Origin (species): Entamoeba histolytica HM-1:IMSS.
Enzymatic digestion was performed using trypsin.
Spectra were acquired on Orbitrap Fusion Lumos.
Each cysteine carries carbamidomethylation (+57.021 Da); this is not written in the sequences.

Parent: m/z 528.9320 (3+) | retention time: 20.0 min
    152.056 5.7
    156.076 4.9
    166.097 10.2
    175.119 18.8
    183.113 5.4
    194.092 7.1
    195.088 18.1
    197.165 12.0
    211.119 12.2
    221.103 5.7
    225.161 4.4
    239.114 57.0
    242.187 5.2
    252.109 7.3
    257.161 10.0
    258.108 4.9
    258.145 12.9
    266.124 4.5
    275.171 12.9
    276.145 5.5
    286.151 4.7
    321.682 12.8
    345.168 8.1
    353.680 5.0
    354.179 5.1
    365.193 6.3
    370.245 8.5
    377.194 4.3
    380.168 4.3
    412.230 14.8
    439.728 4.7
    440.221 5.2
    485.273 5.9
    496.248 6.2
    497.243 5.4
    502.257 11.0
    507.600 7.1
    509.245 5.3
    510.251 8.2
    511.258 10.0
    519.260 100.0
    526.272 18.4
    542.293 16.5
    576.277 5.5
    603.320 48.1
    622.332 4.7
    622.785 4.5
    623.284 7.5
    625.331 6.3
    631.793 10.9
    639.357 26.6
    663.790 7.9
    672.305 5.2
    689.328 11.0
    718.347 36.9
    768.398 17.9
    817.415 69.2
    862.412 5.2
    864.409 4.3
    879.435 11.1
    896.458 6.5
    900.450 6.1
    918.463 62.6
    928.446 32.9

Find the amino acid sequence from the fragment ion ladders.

The precursor's neutral mass is 1583.774 Da, given m/z 528.9320 and charge 3+.

y ladder (C-terminus first), start = water + proton (19.018):
y2 275.171: +256.153 = maybe K + Q; order not shown
y3 412.230: +137.059 = H
y4 526.272: +114.042 = N
y5 639.357: +113.085 = L/I
y6 768.398: +129.041 = E
y7 896.458: +128.060 = Q
Last y ion to MH+: 688.32 = a gap that this step does not resolve

Take a proton (1.007) as the start and read the b series from the N-terminus:
b2 242.187: +241.180 = maybe K + L/I; order not shown
b3 370.245: +128.058 = Q
b4 485.273: +115.028 = D
b5 542.293: +57.020 = G
b6 689.328: +147.035 = M(+15.99)

Together the steps give [241.180]QDGM[Oxidation]QELNH[256.153], with each open stretch written as its mass. L = Leu or Ile.

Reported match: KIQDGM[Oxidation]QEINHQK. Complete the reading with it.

Gap 241.180 -> KI (241.179)
Gap 256.153 -> QK (256.154)
The peptide's calculated mass is 1583.773 Da.

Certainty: 99%
Ions assigned: 225.161 is b2-NH3; 242.187 is b2; 257.161 is y2-H2O; 258.145 is y2-NH3; 275.171 is y2; 345.168 is b6++; 365.193 is int INH; 370.245 is b3; 380.168 is int NHQ; 412.230 is y3; 439.728 is y7-H2O++; 440.221 is y7-NH3++; 485.273 is b4; 507.600 is p-CH4SO+++; 509.245 is y4-NH3; 526.272 is y4; 542.293 is b5; 622.332 is y5-NH3; 625.331 is b6-CH4SO; 639.357 is y5; 663.790 is y11-NH3++; 672.305 is y11++; 689.328 is b6; 768.398 is y6; 879.435 is y7-NH3; 896.458 is y7
Likely interfering peptide: HTVDGGSLNR, 2+, precursor 528.27. Ions: 175.119 is y1; 239.114 is b2; 603.320 is y6; 718.347 is y7; 817.415 is y8; 918.463 is y9